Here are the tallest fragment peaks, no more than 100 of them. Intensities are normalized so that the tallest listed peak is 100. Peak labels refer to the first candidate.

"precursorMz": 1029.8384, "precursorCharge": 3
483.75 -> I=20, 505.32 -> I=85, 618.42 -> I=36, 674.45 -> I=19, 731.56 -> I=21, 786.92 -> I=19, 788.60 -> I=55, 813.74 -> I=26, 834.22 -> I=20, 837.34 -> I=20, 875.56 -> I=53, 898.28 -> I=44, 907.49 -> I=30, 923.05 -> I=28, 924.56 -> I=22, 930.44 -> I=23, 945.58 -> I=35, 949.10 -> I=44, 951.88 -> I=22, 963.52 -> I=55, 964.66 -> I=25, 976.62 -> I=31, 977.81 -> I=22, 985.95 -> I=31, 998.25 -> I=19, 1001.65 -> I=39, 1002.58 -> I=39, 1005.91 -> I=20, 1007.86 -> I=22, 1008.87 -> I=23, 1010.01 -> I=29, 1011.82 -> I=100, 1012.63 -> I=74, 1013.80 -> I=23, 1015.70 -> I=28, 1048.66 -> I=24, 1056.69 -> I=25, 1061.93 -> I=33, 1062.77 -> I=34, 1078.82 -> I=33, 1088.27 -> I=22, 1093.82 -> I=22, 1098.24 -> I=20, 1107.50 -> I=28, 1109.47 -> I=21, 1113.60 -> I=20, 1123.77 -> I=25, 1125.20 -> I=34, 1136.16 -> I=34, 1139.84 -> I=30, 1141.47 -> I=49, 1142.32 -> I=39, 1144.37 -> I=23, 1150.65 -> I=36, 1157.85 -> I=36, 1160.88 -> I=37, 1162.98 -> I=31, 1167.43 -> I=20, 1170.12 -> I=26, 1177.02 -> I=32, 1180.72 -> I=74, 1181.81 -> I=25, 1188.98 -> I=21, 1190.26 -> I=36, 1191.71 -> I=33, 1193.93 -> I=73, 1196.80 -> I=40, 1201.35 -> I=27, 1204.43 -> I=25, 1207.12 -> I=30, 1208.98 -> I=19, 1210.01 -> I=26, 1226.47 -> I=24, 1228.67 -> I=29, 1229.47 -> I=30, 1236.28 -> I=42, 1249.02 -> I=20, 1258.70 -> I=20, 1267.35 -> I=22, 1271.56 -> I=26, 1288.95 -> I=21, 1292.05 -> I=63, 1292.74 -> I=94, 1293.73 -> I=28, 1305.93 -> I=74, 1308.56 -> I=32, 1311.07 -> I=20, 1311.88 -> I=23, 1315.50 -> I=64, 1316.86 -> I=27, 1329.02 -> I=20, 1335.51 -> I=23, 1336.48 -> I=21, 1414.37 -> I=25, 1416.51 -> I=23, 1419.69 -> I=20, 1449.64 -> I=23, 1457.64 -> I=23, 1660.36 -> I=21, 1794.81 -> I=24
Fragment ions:
* 505.32 = y4
* 618.42 = y5 +I
* 731.56 = y6 +I
* 788.60 = y7 +G
* 875.56 = y8 +S
* 976.62 = y9 +T
* 1123.77 = y10 +F
* 1180.72 = y11 +G
* 1293.73 = y12 +I
* 949.10 = y17(2+)
* 963.52 = b8
* 1191.71 = b10 +VE
* 1292.74 = b11 +T
* 1794.81 = b15
* 898.28 = b15(2+)
* 1056.69 = b18(2+) +IGF
* 1150.65 = b20(2+) +TS
* 1292.05 = b23(2+) +GII
* 1201.35 = y21-H2O(2+)
* 1098.24 = b19-H2O(2+)
* 1170.12 = b21-H2O(2+)
* 945.58 = b8-H2O or b16-H2O(2+)
* 1062.77 = b9 or y19(2+)
* 964.66 = b8 iso1
* 977.81 = y9 iso1
* 1181.81 = y11 iso1
Candidates:
1. MIVVPEFM(+15.99)VETPEEFIGFTSGIISQDR - likely, 75%
2. M(+15.99)IVVPEFMVETPEEFIGFTSGIISQDR - unlikely, 25%

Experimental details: Pellets sonicated, supernatant proteins enriched with StrataClean beads; SDS-PAGE lanes cut and in-gel digested (pairwise pellets: S-Trap plus basic pH RP fractionation). C18 nanoLC 100 min gradient, CID on LTQ Orbitrap, Orbitrap Velos Pro or Orbitrap Elite. Protein cleavage by trypsin. MS2 fragmentation method: CID. Fragments were measured at unit resolution, so match them within 0.5 m/z.